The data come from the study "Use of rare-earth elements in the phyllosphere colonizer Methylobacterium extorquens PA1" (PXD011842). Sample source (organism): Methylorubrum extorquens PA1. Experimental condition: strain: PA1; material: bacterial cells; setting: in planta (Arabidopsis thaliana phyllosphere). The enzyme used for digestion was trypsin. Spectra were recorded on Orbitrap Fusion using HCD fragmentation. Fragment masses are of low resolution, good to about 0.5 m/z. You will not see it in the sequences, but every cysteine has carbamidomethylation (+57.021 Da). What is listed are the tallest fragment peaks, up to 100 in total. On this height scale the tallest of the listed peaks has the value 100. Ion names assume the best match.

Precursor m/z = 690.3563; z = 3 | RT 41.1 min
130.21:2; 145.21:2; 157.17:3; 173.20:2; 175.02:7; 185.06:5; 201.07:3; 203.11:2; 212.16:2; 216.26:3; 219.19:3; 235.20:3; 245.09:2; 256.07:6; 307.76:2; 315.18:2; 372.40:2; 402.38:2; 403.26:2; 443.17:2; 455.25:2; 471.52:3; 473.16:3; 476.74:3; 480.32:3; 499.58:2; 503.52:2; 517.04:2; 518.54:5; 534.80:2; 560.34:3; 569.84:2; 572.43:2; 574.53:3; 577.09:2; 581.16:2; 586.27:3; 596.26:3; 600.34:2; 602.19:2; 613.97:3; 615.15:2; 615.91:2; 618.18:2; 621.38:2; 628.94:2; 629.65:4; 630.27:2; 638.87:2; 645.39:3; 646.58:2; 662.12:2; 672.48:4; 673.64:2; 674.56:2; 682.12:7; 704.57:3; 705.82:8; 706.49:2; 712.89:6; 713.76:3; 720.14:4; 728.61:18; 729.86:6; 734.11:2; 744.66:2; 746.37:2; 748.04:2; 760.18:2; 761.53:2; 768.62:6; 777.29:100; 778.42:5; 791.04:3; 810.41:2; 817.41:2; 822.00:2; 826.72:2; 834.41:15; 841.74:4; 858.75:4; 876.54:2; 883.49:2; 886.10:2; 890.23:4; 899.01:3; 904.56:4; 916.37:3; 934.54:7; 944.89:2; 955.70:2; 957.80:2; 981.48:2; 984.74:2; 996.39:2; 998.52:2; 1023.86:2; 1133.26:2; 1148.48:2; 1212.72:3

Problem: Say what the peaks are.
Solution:
  185.06 b2-H2O
  203.11 b2
  403.26 b4
  596.26 b6-H2O
  728.61 y13²⁺
  777.29 y14²⁺
  834.41 b16²⁺ or y15²⁺

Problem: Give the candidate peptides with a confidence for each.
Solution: TTAENPPQEEDLAVATVRK
Confidence: 99%